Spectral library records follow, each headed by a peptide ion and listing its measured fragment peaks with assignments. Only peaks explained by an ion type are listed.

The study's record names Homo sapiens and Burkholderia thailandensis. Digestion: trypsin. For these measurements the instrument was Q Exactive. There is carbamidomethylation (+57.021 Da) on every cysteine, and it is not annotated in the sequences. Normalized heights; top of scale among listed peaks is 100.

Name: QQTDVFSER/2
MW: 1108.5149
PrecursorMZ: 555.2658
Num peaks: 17
101.071 10 a1
120.081 21 imm(F)
158.092 7 y1-NH3
175.119 33 y1
217.082 7 internal-TD
239.114 19 b2-H2O
240.097 37 b2-NH3
257.126 8 b2
341.146 9 b3-NH3
391.193 30 y3
455.189 8 b4-H2O
456.172 18 b4-NH3
538.262 79 y4
546.260 100 prec-H2O^2
637.330 42 y5
752.357 31 y6
853.406 54 y7
Posterior probability: 0.99